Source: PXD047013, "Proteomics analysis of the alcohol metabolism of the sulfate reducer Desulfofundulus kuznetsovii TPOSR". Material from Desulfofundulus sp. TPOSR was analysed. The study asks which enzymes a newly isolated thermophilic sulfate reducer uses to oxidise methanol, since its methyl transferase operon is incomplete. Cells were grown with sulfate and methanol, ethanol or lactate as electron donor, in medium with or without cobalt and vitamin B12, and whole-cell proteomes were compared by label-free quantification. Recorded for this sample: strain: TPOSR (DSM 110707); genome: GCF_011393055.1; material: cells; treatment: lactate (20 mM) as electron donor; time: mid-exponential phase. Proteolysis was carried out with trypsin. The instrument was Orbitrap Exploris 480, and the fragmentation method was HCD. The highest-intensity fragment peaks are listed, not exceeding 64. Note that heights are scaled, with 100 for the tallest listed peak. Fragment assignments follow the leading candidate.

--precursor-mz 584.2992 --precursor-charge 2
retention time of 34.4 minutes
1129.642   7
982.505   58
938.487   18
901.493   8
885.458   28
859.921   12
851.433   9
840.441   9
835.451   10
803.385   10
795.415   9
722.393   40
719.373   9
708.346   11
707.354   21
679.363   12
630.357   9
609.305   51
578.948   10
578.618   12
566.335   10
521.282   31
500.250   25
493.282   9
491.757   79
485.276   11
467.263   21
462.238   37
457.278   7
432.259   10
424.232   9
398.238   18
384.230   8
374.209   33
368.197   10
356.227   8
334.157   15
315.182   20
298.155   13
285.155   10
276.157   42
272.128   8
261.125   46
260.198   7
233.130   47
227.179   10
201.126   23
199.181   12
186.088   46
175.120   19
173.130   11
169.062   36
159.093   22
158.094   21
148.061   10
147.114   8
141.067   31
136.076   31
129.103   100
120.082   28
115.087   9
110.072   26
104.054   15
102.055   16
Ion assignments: immonium E = 102.06, immonium F = 120.08, immonium Y = 136.08, y1 = 148.06, a2 = 158.09, immonium W = 159.09, b2-NH3 = 169.06, b2 = 186.09, y2 = 276.16, PYI internal = 374.21, y3 = 462.24, y7++ = 491.76, PYIF internal = 521.28, y4 = 609.31, PYIFW internal = 707.35, y5 = 722.39, PYIFWK internal = 835.45, y6 = 885.46, y7 = 982.51
Peptide call: ANPYIFWKE
ID confidence: 99%
Calculated monoisotopic mass: 1166.5760 Da; Precursor mass error: +6.7 ppm; Bond coverage: 7 of 8; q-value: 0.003; Precursor neutral mass: 1166.584 Da; Termini: one end was not made by the enzyme